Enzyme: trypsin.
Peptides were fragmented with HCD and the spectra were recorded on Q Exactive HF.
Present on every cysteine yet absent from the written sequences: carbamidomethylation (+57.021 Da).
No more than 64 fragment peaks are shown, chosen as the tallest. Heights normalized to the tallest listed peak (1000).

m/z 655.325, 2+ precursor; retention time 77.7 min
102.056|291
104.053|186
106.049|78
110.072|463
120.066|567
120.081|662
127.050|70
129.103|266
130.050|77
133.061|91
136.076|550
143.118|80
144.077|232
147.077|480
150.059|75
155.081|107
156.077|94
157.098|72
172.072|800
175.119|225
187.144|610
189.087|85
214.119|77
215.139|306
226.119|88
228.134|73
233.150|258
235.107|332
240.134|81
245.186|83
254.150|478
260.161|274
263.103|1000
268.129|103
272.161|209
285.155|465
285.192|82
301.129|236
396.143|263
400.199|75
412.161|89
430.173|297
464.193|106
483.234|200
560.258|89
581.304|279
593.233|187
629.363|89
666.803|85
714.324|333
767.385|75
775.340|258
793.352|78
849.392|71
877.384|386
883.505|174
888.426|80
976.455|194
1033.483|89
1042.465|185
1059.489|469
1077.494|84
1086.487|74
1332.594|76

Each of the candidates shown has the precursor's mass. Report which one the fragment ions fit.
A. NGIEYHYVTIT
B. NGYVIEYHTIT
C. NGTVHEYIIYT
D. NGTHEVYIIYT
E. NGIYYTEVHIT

The answer is A.

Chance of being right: 0.99
What each peak is: 102.056 y1-H2O, 110.072 Imm-H, 120.066 y1, 136.076 Imm-Y, 144.077 a2, 172.072 b2, 215.139 y2-H2O, 233.150 y2, 268.129 b3-NH3, 285.155 b3, 400.199 internal HYV, 412.161 internal EYH-H2O, 430.173 internal EYH, 464.193 internal YHY, 593.233 internal EYHY, 714.324 b6, 849.392 a7, 877.384 b7, 976.455 b8, 1059.489 b9-H2O, 1077.494 b9